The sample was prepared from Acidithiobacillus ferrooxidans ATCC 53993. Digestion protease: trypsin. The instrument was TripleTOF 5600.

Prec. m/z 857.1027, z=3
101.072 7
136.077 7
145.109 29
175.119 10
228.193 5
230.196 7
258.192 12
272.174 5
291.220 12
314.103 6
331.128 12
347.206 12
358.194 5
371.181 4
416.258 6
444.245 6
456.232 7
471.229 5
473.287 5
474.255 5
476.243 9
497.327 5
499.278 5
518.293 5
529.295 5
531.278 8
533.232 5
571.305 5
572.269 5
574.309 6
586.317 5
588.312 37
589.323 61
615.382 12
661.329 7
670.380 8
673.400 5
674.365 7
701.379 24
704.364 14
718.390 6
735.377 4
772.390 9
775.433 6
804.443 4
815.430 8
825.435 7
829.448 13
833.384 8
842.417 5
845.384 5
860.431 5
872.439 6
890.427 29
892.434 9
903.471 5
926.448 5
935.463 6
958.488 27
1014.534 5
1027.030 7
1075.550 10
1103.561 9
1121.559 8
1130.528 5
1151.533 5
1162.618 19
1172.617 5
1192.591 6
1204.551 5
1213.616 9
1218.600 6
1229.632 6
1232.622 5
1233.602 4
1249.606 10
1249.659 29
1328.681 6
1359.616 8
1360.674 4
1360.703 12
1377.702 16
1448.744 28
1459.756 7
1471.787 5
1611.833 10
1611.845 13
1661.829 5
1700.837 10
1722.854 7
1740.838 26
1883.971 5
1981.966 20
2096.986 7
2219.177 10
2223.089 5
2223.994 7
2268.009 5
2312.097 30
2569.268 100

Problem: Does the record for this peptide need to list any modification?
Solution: Yes, the peptide is modified: an iTRAQ 4-plex tag on the N-terminus and an iTRAQ 4-plex tag on K12.

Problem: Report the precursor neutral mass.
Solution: 2568.286 Da [(m/z − 1.00728) × 3].

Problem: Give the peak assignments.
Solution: 589.323 is y_5; 588.312 is b_4; 2312.097 is y_19; 1249.659 is y_10; 890.427 is y_8; 145.109 is cleaved tag; 1448.744 is y_12; 958.488 is b_7; 1740.838 is y_14; 1981.966 is y_16; 1162.618 is y_9; 1377.702 is y_11; 704.364 is y_6; 829.448 is b_6; 347.206 is y_3; 258.192 is b_1; 1611.833 is y_13; 175.119 is y_1; 476.243 is y_4; 1103.561 is b_8-H2O; 1121.559 is b_8; 833.384 is y_7; 2096.986 is y_17; 230.196 is a_1; 1722.854 is y_14-H2O; 136.077 is imm Y; 1192.591 is b_9; 2223.089 is b_17; 926.448 is y_15-NH3++; 860.431 is b_13-NH3++; 473.287 is b_3; 1232.622 is y_10-NH3; 1360.674 is y_11-NH3

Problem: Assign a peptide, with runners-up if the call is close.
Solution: [+144.1021]-ISQDLQEYAQSK[+144.1021]GEDIETAR (almost certain)

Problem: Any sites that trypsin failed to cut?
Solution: Missed cleavage count: 1; located after K12.

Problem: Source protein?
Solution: Phosphomethylpyrimidine synthase (thiC, B5EQ61), residues 587 to 606.

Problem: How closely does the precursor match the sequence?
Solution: Theoretical m/z = 857.1043, thus error = -1.9 ppm.